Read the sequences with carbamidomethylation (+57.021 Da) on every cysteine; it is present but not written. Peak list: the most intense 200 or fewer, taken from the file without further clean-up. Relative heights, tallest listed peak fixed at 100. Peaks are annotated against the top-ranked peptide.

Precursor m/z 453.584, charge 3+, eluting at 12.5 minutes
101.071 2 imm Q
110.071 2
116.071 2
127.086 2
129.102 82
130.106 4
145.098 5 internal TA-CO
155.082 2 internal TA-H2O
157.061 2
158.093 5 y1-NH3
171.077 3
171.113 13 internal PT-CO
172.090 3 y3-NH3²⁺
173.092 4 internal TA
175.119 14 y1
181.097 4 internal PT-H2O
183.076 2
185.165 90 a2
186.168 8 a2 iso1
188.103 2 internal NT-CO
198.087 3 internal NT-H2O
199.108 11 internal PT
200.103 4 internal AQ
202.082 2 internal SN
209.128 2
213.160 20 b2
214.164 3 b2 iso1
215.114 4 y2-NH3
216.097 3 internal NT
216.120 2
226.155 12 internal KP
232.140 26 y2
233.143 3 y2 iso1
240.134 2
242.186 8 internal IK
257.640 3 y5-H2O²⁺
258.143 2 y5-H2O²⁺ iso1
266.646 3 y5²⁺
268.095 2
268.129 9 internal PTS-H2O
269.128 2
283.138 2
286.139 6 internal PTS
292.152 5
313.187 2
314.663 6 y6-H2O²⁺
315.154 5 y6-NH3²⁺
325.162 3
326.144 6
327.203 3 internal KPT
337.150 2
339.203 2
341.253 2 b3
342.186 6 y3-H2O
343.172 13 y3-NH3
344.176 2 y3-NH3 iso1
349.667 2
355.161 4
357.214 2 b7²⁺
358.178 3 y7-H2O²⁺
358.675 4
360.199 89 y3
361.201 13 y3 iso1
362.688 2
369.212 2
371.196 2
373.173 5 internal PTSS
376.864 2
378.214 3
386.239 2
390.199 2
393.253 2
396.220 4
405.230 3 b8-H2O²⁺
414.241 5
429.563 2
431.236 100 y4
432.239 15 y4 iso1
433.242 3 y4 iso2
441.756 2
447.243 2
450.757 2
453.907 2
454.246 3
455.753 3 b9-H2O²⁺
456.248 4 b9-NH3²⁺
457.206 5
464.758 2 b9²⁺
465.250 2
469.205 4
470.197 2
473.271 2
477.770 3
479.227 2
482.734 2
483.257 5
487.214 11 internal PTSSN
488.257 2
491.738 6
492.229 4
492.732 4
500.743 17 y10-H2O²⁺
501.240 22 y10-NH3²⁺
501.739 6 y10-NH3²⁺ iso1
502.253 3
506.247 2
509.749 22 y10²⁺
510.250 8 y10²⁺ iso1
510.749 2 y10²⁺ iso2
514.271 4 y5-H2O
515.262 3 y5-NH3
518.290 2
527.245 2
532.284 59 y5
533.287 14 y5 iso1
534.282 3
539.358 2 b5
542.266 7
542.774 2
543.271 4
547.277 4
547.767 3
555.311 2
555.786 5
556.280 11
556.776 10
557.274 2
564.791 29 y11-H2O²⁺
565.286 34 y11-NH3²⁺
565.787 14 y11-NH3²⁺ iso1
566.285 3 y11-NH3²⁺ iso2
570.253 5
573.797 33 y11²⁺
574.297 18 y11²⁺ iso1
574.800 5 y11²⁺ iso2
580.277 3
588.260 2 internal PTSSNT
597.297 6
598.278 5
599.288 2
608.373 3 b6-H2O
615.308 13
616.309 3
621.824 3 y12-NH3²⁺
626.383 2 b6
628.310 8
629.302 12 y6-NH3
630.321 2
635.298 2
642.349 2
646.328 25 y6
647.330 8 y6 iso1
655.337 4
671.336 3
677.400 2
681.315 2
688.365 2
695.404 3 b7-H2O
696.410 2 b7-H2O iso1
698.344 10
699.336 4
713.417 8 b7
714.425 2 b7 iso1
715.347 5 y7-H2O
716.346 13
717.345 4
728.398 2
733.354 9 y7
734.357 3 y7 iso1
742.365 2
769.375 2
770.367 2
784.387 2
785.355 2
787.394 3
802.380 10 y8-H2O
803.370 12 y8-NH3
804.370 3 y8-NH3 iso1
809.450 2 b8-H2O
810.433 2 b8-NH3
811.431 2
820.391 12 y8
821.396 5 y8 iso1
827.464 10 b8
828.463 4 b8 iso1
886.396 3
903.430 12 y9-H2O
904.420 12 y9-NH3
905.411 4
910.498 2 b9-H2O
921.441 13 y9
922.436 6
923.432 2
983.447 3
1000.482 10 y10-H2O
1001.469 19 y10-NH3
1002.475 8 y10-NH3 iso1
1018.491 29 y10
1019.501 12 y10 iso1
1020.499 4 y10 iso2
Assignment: VIKPTSSNTAQGR
Chance of being right: 0.99
Modifications: none
Theoretical neutral mass: 1357.7314 Da
Bond coverage: 11 of 12
Observed mass: 1357.730 Da

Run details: Experimental condition: run type: standard. Method used for fragmentation: HCD. The peptides are synthetic standards.